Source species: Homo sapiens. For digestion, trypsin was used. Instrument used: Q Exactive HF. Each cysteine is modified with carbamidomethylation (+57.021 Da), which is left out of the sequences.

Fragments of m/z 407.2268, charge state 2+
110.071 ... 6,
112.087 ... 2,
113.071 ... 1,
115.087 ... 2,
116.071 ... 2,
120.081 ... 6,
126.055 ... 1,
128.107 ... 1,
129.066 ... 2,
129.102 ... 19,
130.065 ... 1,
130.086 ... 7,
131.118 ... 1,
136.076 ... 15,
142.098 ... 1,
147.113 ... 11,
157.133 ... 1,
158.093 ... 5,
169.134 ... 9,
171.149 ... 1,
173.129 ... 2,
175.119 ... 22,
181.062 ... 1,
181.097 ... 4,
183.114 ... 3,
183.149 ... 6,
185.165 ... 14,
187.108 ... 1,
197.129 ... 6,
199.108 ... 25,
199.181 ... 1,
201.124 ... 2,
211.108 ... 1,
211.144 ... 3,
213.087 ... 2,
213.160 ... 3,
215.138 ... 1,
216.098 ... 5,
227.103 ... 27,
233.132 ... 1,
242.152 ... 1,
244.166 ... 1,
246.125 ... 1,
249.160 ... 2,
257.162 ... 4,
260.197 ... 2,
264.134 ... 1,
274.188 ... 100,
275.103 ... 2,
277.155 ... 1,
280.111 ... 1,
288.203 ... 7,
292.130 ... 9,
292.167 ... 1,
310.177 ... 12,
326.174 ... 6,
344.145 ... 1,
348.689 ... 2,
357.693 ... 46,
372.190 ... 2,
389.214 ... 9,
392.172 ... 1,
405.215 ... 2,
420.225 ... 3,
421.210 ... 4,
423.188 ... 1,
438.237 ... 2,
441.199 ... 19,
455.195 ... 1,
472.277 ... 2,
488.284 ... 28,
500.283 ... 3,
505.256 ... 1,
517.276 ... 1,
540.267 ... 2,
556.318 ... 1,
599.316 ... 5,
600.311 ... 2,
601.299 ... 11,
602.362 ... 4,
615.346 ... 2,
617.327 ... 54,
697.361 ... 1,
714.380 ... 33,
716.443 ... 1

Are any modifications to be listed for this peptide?
No, there is none to report.

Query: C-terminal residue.
R, arginine.

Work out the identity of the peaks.
175.12 (y1 +R); 274.19 (y2 +V); 389.21 (y3 +D); 488.28 (y4 +V); 617.33 (y5 +E); 714.38 (y6 +P); 357.69 (y6^2); 197.13 (b2 +VP); 326.17 (b3 +E); 540.27 (b5 +VD); 158.09 (y1-17); 257.16 (y2-17); 372.19 (y3-17); 599.32 (y5-18); 348.69 (y6-18^2); 169.13 (a2); 199.11 (int PE-28); 227.10 (int PE); 344.15 (int EVD); 441.20 (int PEVD); 112.09 (imm(R-17))

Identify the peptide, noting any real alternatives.
VPEVDVR
How sure: very high
Lower-ranked matches: none close

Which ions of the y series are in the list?
y1, y2, y3, y4, y5 and y6.

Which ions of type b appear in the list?
b2, b3 and b5.